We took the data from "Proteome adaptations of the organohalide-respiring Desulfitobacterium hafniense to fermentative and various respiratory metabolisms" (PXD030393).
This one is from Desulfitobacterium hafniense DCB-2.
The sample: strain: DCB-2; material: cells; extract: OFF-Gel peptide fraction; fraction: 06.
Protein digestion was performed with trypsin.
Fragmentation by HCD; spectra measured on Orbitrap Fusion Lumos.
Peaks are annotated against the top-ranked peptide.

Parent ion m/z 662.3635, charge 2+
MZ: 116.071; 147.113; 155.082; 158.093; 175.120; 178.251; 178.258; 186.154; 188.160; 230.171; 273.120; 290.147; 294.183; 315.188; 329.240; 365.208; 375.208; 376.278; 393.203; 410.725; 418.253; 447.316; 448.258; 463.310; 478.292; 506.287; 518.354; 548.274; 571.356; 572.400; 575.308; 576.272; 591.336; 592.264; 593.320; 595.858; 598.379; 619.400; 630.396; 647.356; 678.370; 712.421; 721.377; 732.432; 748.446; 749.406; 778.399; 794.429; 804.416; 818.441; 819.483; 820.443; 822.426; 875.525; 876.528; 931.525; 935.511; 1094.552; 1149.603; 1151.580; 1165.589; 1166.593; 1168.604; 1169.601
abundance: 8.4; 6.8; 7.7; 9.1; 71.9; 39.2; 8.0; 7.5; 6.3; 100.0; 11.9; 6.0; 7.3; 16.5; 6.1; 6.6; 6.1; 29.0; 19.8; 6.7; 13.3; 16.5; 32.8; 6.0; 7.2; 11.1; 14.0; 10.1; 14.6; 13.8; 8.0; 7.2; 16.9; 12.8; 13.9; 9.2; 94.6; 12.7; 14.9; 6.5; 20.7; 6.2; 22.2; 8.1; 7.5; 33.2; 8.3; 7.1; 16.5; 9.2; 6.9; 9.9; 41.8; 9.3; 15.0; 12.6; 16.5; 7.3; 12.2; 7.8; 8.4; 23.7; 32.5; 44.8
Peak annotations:
mz,ion
158.093,y1-NH3
175.120,y1
230.171,whole tag
273.120,y2-NH3
290.147,y2
365.208,a1
393.203,b1
478.292,a2
506.287,b2
575.308,b3-H2O
593.320,b3
721.377,b4
794.429,a5
804.416,b5-H2O
818.441,y7
822.426,b5
931.525,y8
935.511,b6
1149.603,b8
Matches: {"[TMT6plex]-M[Dioxidation]LSQTIVDR": 0.90}
Monoisotopic mass: 1322.7067 Da
Precursor mass error: +4.3 ppm
Bonds covered: 8 of 8
Protein: D-lactate dehydrogenase (Cytochrome) (Dhaf_4382, B8FVI5)
Taxon: Desulfitobacterium hafniense
Measured neutral mass: 1322.712 Da
Order taken from the database: none